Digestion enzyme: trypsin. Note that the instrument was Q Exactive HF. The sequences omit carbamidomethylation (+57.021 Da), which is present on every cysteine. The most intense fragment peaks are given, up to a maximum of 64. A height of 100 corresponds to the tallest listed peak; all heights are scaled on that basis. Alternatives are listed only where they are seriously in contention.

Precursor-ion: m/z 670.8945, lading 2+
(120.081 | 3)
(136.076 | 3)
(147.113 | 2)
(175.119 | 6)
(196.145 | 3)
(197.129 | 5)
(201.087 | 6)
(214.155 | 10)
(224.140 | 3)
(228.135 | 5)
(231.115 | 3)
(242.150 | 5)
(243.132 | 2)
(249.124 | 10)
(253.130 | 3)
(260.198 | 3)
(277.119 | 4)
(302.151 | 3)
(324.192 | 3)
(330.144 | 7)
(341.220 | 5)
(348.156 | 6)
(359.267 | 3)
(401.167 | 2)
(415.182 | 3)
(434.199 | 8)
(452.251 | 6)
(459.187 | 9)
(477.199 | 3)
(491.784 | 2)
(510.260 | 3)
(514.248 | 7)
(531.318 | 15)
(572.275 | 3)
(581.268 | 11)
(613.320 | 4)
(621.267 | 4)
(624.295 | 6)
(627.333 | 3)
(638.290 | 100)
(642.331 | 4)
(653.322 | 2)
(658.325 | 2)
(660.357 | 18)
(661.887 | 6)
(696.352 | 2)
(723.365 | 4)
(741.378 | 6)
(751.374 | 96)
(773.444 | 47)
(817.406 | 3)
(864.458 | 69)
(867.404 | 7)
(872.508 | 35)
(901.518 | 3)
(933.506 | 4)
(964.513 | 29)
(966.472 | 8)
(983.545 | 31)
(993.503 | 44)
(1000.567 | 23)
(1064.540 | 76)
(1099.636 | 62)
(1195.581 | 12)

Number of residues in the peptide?
12 residues long.

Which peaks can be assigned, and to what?
* 147.113 = y(1)
* 214.155 = a(2)
* 224.140 = b(2)-H2O
* 242.150 = b(2)
* 260.198 = y(2)
* 324.192 = b(3)-NH3
* 341.220 = b(3)
* 359.267 = y(3)
* 401.167 = int(EGDV)
* 415.182 = int(LEGD)
* 452.251 = b(4)-NH3
* 491.784 = y(9)-H2O(2+)
* 531.318 = y(5)
* 660.357 = y(6)
* 661.887 = precursor-H2O(2+)
* 773.444 = y(7)
* 872.508 = y(8)
* 964.513 = b(9)-H2O
* 983.545 = y(9)-NH3
* 1000.567 = y(9)
* 1099.636 = y(10)

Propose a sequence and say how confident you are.
1. QIVQVLEGDVLK (almost certain)
Probably co-isolated: EFAELLGFSGDR (2+, m/z 670.83): y(1) 175.119, b(2) 277.119, b(3) 348.156, y(4) 434.199, b(4) 477.199, y(5) 581.268, y(6) 638.290, y(7) 751.374, y(8) 864.458, y(9) 993.503, y(10) 1064.540